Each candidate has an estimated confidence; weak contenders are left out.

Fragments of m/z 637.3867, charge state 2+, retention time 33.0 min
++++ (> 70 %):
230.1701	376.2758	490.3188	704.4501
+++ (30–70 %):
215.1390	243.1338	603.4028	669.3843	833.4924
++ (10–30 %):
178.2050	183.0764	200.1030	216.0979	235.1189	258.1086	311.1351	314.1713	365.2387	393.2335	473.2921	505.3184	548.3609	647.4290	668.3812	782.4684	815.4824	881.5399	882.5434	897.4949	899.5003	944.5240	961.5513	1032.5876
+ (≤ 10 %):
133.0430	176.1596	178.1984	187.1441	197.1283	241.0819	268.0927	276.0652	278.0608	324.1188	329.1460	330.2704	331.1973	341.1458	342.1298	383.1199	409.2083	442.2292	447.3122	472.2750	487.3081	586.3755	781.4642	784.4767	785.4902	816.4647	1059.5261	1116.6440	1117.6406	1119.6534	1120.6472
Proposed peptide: [+229.1629]-YPHVTAK[+229.1629]
How sure: fairly confident
Not ruled out: none
Precursor error: -0.6 ppm; Matched intensity: 21%; Backbone bonds with an ion: 5 of 6; Precursor neutral mass: 1272.759 Da
Labelled peaks:
230.1701 → intact tag
365.2387 → a1
376.2758 → y1
393.2335 → b1
447.3122 → y2
472.2750 → b2-H2O
548.3609 → y3
647.4290 → y4
881.5399 → y6

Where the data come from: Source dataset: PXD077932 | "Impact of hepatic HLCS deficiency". Derived from Mus musculus. Sample details: run type: fraction series; material: liver; genotype: Hlcs floxed; time: 24 h fasted; tmt mix: eGFP-injected control and iCre-injected Hlcs liver knockout; fraction: 8. Proteolysis: trypsin. Spectra were recorded on Orbitrap Fusion Lumos using HCD fragmentation.